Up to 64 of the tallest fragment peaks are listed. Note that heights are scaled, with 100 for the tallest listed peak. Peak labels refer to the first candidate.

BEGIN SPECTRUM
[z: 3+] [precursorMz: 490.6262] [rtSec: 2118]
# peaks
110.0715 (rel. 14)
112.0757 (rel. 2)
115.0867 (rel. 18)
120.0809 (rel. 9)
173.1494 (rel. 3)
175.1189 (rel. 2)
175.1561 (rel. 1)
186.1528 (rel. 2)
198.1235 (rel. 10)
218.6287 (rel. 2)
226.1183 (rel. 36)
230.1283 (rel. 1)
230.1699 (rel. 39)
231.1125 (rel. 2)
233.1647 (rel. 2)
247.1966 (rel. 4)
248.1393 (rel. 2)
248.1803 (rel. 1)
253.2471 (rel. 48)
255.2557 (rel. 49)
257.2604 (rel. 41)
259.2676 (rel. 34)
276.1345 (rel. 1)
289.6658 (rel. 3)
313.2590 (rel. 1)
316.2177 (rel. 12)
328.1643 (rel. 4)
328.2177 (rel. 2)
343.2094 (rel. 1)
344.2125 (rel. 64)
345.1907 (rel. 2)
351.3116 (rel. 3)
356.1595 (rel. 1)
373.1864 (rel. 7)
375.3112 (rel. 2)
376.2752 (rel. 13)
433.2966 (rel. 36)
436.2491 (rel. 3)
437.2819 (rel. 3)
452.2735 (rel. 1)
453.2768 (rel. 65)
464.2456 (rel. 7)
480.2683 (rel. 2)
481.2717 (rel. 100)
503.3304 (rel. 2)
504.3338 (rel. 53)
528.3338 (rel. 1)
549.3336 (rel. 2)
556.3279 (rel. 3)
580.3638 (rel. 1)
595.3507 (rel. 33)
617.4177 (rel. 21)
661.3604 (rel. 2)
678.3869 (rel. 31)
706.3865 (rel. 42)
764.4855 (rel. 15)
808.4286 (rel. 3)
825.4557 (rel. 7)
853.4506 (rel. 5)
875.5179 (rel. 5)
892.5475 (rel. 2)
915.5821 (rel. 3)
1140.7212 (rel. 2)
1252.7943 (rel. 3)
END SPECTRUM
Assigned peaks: 376.2752 y1, 433.2966 y2, 504.3338 y3, 617.4177 y4, 764.4855 y5, 892.5475 y6, 344.2125 b1, 481.2717 b2, 289.6658 b3 2+, 706.3865 b4, 853.4506 b5, 875.5179 y6-NH3, 464.2456 b2-NH3, 316.2177 a1, 453.2768 a2, 678.3869 a4, 825.4557 a5, 198.1235 int. PQ-CO, 226.1183 int. PQ, 248.1393 int. QF-CO, 276.1345 int. QF, 373.1864 int. PQF, 110.0715 imm. H, 120.0809 imm. F, 230.1699 whole tag
Possible identities: {"(+229.16)-NHPQFLAGK(+229.16)": 0.99}
PTMs: a TMT 6/10/11-plex tag on the N-terminus and a TMT 6/10/11-plex tag on K9
Precursor error: +0.8 ppm
Cleavages seen: 8 of 8
Taxon: Pisum sativum
Order taken from the database: none

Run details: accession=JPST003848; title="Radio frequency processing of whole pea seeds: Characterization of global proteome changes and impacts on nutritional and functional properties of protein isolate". Species of origin: Lathyrus oleraceus subsp. oleraceus. Experimental condition: material: seed protein isolate. Protease: trypsin. Mass spectrometer used: Q Exactive.